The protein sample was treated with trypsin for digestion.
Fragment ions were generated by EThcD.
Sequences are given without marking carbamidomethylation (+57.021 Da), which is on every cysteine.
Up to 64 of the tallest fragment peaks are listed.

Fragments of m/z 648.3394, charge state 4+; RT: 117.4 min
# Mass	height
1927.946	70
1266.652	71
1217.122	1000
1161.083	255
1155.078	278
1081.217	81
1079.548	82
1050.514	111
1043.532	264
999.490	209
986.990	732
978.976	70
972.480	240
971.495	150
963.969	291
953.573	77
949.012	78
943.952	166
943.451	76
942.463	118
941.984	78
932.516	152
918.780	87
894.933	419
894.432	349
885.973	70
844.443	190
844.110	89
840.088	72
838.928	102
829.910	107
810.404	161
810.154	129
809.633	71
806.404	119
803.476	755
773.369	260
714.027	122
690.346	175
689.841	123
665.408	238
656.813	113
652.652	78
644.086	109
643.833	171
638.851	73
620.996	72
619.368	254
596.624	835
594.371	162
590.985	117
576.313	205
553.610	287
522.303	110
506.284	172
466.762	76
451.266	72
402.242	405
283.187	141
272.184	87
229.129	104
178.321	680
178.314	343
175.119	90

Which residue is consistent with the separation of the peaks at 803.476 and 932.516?
The gap is 129.040, which matches glutamate (E), residue mass 129.043.

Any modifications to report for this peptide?
No reportable modification.

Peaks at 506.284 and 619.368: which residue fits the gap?
gap=113.084; residue=leucine or isoleucine (L/I); residue mass=113.084

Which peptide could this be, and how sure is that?
1. HKIPTADYQNFTEIEPALAYLR: 99%

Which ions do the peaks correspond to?
1217.122	c21++
596.624	b15+++
803.476	y7
986.990	c17++
894.933	b15++ M+1
402.242	y7++
894.432	b15++
963.969	z16++
553.610	b14+++
1155.078	z20++
1043.532	c18++
773.369	b13++
619.368	z5
665.408	c6
999.490	z17++
690.346	b18+++
506.284	z4
643.833	p-H2O++++
594.371	c5
932.516	y8
283.187	c2
714.027	b19+++
522.303	y4
644.086	p-NH3++++
829.910	b14++
175.119	y1
272.184	z2
652.652	b17+++
466.762	y8++
451.266	y3
1927.946	z16+H

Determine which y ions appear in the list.
y1, y3, y4, y7 and y8.